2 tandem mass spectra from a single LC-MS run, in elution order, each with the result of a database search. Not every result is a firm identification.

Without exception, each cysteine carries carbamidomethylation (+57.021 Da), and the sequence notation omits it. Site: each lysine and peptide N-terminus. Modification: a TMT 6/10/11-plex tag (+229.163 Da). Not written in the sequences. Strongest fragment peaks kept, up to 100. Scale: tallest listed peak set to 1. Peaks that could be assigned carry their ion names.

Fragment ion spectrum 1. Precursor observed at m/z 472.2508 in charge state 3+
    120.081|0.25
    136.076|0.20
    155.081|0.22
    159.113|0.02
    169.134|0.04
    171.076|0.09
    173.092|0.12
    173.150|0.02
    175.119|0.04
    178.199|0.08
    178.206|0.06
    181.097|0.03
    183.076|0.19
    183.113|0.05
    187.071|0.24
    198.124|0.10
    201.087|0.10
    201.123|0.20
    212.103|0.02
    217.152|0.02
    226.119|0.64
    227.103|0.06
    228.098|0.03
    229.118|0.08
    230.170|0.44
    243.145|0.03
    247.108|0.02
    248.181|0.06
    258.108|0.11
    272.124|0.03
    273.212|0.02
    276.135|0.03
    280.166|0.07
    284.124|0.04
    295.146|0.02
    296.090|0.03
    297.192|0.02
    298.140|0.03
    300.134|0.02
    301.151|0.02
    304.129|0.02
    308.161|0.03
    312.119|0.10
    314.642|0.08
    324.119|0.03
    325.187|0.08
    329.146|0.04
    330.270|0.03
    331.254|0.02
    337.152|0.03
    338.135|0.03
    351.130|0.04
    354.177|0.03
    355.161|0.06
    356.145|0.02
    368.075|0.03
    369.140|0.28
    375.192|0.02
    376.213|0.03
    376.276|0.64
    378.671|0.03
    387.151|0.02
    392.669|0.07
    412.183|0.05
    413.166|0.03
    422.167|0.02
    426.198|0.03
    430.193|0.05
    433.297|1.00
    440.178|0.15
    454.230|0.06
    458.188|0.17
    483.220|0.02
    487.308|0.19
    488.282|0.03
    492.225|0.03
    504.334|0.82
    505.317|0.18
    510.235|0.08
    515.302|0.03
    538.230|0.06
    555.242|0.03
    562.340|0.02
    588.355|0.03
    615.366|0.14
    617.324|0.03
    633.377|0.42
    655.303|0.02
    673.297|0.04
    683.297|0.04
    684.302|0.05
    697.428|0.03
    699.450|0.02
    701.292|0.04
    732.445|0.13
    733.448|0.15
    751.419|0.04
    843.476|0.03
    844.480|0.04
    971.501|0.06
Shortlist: unassigned
Measured neutral mass: 1413.731 Da

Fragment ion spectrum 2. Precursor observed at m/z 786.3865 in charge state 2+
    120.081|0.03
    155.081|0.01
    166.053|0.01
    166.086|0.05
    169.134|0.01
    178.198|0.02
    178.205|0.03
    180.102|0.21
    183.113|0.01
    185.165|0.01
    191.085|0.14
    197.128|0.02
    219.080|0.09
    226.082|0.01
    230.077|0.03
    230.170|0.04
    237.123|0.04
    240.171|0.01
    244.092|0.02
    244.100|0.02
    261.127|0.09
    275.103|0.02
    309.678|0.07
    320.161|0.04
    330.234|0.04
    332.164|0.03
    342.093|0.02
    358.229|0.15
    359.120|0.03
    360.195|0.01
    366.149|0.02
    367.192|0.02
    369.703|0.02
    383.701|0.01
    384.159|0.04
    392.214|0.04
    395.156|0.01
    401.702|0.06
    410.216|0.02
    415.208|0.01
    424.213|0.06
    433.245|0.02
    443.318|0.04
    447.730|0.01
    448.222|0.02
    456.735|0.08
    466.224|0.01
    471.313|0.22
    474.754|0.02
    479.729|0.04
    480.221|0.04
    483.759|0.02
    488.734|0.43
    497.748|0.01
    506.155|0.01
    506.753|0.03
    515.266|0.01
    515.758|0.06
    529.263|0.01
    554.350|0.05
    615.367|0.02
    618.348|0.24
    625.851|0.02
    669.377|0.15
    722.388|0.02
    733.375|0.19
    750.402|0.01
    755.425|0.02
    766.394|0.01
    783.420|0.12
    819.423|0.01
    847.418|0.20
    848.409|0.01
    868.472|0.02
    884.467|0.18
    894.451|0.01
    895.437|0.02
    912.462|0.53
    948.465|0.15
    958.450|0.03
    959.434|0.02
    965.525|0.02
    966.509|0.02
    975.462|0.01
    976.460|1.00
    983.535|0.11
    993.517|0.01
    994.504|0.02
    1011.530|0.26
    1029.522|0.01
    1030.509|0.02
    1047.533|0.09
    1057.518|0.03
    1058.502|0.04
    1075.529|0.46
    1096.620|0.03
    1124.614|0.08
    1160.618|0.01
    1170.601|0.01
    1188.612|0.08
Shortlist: no reliable match
Measured neutral mass: 1570.758 Da

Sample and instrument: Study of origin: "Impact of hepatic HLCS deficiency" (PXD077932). Taxon: Mus musculus. Sample details: run type: fraction series; material: liver; genotype: Hlcs floxed; time: 24 h fasted; tmt mix: eGFP-injected control and iCre-injected Hlcs liver knockout; fraction: 18. Protease for the digest: trypsin. Precursors were fragmented using HCD; instrument: Orbitrap Fusion Lumos.